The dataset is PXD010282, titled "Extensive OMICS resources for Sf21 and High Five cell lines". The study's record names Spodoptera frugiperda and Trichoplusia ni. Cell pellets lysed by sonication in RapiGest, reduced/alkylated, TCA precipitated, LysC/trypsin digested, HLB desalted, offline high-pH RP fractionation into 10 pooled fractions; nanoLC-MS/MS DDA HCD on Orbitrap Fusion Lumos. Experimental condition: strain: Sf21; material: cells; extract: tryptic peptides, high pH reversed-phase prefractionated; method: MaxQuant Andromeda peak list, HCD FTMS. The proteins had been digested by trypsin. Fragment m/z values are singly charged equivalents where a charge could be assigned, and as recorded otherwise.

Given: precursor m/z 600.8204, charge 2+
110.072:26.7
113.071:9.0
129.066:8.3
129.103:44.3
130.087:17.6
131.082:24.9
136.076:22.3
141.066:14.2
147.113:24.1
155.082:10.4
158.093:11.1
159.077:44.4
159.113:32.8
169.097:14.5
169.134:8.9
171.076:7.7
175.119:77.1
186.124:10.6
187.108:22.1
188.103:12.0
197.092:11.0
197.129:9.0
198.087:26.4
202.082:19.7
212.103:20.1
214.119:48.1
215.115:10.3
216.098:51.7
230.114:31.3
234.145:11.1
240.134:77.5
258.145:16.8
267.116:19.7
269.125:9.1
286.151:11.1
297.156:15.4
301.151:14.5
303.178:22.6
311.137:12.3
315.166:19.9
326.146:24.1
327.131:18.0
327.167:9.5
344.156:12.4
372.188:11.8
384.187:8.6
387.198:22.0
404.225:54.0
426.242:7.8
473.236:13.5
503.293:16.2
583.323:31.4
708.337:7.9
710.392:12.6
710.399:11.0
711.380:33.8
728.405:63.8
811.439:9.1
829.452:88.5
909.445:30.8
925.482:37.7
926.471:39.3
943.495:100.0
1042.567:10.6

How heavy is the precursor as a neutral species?
The expression (m/z − 1.00728) × 2 evaluates to 1199.626 Da.

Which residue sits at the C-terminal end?
R, that is, arginine.

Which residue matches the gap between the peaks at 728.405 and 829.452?
The residue matching the gap of 101.047 is threonine (T), residue mass 101.048.

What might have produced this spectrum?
{"ASVNTQPVTQR": "firm, 99%"}

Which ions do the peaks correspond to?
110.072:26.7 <unknown>
113.071:9.0 <unknown>
129.066:8.3 <unknown>
129.103:44.3 <unknown>
130.087:17.6 <unknown>
131.082:24.9 <a2>
136.076:22.3 <unknown>
141.066:14.2 <b2-H2O>
147.113:24.1 <unknown>
155.082:10.4 <unknown>
158.093:11.1 <y1-NH3>
159.077:44.4 <b2>
159.113:32.8 <int SV-CO>
169.097:14.5 <int SV-H2O>
169.134:8.9 <int PV-CO>
171.076:7.7 <unknown>
175.119:77.1 <y1>
186.124:10.6 <int VN-CO>
187.108:22.1 <int SV>
188.103:12.0 <int NT-CO>
197.092:11.0 <unknown>
197.129:9.0 <int PV>
198.087:26.4 <int NT-H2O>
202.082:19.7 <unknown>
212.103:20.1 <int TQ-H2O>
214.119:48.1 <int VN>
215.115:10.3 <unknown>
216.098:51.7 <int NT>
230.114:31.3 <int TQ>
234.145:11.1 <unknown>
240.134:77.5 <b3-H2O>
258.145:16.8 <b3>
267.116:19.7 <unknown>
269.125:9.1 <unknown>
286.151:11.1 <y2-NH3>
297.156:15.4 <int VNT-H2O>
301.151:14.5 <int SVN>
303.178:22.6 <y2>
311.137:12.3 <unknown>
315.166:19.9 <int VNT>
326.146:24.1 <int NTQ-H2O>
327.131:18.0 <unknown>
327.167:9.5 <int TQP>
344.156:12.4 <int NTQ>
372.188:11.8 <b4>
384.187:8.6 <unknown>
387.198:22.0 <y3-NH3>
404.225:54.0 <y3>
426.242:7.8 <unknown>
473.236:13.5 <b5>
503.293:16.2 <y4>
583.323:31.4 <y5-NH3>
708.337:7.9 <unknown>
710.392:12.6 <y6-H2O>
710.399:11.0 <unknown>
711.380:33.8 <y6-NH3>
728.405:63.8 <y6>
811.439:9.1 <y7-H2O>
829.452:88.5 <y7>
909.445:30.8 <unknown>
925.482:37.7 <y8-H2O>
926.471:39.3 <y8-NH3>
943.495:100.0 <y8>
1042.567:10.6 <y9>

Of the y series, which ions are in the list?
y1, y2, y3, y4, y6, y7, y8 and y9.

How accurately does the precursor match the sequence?
m/z calculated: 600.8202. Resulting error: +0.3 ppm.

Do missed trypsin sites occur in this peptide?
It has none.